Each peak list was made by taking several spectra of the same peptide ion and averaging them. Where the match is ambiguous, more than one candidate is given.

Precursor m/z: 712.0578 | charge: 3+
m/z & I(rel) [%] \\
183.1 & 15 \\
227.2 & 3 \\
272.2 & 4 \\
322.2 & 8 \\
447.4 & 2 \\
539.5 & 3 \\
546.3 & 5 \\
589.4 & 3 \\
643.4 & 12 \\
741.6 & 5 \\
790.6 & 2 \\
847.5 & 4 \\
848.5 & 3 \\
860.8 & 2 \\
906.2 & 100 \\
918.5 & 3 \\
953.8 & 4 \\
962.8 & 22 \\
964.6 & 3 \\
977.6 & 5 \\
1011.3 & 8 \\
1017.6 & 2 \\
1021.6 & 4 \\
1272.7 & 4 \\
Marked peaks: 546.3 (y5) | 643.4 (y6) | 322.2 (y6²⁺) | 790.6 (y7) | 847.5 (y8) | 918.5 (y9) | 1017.6 (y10) | 1272.7 (y13) | 906.2 (y18²⁺) | 962.8 (y19²⁺) | 1011.3 (y20²⁺) | 272.2 (y3-NH3) | 953.8 (y19-H2O²⁺) | 183.1 (a2)
Possible identities: {"LPLPALTRPASVAGFPPC[Carbamidomethyl]GGR": "99%"}
Calculated mass: 2133.1517 Da; Explained intensity: 86%; Bonds covered: 10 of 20; Residues the ladder does not order: P4-R8, P9-S11, P17-R21

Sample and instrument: Derived from Zea mays. Peptides were fragmented with HCD. Fragment tolerance: 0.5 m/z.